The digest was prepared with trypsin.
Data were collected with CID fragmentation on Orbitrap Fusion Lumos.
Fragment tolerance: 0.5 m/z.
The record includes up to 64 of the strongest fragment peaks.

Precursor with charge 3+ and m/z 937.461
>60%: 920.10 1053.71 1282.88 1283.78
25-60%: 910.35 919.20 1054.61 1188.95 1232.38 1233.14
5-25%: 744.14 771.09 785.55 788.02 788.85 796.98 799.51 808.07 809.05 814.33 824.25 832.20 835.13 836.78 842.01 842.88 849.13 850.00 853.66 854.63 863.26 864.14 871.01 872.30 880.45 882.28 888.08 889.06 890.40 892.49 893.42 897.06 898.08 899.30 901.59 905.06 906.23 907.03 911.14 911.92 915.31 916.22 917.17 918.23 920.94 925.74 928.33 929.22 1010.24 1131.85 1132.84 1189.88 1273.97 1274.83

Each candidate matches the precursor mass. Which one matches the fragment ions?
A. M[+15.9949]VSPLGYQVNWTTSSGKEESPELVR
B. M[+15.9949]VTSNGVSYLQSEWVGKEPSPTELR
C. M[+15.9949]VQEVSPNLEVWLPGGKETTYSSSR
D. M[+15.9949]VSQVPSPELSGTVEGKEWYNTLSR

B (M[+15.9949]VTSNGVSYLQSEWVGKEPSPTELR).

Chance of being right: 99%
Matched peaks: 799.51 is y7, 808.07 is y14^2+, 872.30 is y15^2+, 1010.24 is y17^2+, 1053.71 is y18^2+, 1131.85 is y20^2+, 1232.38 is y22^2+, 1282.88 is y23^2+, 1188.95 is y21^2+ or b22-H2O^2+